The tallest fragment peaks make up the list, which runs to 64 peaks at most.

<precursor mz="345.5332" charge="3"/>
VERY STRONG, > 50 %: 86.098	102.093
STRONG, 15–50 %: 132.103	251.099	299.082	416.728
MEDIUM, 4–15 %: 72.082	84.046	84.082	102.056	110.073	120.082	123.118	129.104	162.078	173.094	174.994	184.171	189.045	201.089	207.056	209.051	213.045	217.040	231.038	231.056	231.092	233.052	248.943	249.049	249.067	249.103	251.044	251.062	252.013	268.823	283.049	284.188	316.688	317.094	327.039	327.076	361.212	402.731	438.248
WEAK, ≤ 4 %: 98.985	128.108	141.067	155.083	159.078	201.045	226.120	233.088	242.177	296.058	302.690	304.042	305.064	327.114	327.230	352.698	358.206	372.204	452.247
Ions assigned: y1+ (132.103), y6++ (361.212), b2+ (201.089), b4++ (226.120), b6++ (352.698), b7++ (416.728), b8++ (452.247), a2+ (173.094), immonium E-H2O (84.046), immonium L/I (86.098), immonium E (102.056), immonium H (110.073)
Leading candidate: AELHRPQAL (prob. 99%)
PTMs: none
Theoretical neutral mass: 1033.5669 Da
Protein: Bridge-like lipid transfer protein family member 3A (BLTP3A, Q6BDS2)
Location: 600-608
Order not shown by the fragments: A1-E2, R5-P6

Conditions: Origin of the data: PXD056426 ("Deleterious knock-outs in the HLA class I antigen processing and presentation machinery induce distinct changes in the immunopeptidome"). The sample is from Homo sapiens. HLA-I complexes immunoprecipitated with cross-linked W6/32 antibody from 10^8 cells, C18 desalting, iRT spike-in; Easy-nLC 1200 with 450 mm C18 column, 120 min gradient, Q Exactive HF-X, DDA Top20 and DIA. Experimental condition: strain: HAP1; material: cultured cells; extract: HLA class I immunopeptides (W6/32 immunoprecipitation). A protease was not used on the sample before the peptides were measured. The data were collected using HCD fragmentation.